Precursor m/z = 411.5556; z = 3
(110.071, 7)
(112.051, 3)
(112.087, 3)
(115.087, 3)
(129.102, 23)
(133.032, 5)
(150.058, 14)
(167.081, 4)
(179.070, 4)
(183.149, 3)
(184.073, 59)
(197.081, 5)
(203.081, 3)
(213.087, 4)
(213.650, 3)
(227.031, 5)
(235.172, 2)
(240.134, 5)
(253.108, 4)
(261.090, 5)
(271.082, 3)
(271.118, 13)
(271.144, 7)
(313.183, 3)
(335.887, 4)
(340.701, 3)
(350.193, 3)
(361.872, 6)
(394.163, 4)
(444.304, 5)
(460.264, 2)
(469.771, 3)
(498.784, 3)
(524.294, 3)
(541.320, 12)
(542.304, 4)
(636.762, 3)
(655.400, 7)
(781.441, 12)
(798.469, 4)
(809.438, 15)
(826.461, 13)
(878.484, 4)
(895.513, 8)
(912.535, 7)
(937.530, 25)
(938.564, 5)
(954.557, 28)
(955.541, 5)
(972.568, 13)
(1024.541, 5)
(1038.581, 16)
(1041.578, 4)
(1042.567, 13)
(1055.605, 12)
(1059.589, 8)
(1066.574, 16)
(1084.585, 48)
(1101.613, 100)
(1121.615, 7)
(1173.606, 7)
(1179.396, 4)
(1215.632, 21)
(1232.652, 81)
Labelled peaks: immonium R-NH3 112.09, y1+ 150.06, b3++ 213.65, y2-H2O+ 261.09, b5-NH3++ 340.70, b4-NH3+ 524.29, b4+ 541.32, b8++ 542.30, a6+ 798.47, b6-NH3+ 809.44, b6+ 826.46, b7-NH3+ 937.53, b7+ 954.56, b8-NH3+ 1066.57, parent+ 1232.65
Likeliest peptide: RLRDREKEM (secure, 99%)
Modified residues: none | Calculated monoisotopic mass: 1231.6455 Da | Mass error: -0.5 ppm | Matched intensity: 31% | Backbone bonds with an ion: 5 of 8 | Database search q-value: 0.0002 | Taxon: Homo sapiens | Observed mass: 1231.645 Da

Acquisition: Sampled organism(s): Homo sapiens. Which protease was used? None; the peptides were measured undigested. Instrument | orbitrap.